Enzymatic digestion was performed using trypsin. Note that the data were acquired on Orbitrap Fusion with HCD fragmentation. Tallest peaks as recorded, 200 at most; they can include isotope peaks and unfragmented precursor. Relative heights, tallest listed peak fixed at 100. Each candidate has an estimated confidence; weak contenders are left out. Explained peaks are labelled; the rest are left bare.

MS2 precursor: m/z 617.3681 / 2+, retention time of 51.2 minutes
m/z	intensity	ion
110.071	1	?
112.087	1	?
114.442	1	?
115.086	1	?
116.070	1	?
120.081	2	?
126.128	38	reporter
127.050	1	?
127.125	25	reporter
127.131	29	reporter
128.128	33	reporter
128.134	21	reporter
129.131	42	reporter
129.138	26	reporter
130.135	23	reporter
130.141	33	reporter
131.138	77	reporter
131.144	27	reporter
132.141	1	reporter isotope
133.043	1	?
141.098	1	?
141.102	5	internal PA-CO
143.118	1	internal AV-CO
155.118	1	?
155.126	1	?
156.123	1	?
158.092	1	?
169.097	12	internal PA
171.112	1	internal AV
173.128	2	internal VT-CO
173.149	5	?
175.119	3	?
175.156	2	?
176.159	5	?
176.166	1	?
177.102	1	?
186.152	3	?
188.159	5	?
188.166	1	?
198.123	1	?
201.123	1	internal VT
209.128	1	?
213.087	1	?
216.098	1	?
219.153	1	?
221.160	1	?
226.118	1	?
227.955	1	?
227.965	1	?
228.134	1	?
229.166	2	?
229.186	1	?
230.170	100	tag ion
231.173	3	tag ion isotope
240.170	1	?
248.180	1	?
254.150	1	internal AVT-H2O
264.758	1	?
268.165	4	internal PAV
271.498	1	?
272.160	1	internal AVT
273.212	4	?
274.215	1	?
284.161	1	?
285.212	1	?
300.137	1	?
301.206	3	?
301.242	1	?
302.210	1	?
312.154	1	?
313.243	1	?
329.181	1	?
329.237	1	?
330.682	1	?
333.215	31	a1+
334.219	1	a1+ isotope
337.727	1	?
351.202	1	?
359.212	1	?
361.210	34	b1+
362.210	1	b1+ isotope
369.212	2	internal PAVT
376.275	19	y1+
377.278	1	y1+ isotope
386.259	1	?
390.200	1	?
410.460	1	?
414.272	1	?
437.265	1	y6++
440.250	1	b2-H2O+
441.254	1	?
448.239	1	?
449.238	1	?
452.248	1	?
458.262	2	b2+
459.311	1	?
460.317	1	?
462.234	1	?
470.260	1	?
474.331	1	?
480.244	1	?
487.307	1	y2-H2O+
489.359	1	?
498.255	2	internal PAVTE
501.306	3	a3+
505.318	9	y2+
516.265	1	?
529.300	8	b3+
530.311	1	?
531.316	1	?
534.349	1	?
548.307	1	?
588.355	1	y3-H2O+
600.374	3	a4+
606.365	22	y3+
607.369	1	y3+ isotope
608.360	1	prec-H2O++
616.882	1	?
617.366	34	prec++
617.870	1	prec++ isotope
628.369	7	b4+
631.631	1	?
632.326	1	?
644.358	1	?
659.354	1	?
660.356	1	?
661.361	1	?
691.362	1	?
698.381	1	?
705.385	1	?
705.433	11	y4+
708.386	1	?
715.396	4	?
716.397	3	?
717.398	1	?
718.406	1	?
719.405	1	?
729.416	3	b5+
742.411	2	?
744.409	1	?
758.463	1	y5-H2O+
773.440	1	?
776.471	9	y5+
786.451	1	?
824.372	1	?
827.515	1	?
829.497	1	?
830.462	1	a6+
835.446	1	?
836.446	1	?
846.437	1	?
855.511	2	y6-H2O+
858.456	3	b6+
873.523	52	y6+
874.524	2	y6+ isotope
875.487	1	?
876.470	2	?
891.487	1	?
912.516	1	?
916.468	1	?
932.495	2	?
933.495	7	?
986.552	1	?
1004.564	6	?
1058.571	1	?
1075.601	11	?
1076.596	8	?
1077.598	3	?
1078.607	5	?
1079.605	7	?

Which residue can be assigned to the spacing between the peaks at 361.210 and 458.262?
The residue mass of proline (P) is 97.053, which matches the gap of 97.052.

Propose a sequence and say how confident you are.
{"[TMT6plex]-MPAVTEK[TMT6plex]": "99%"}

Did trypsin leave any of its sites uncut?
None were missed.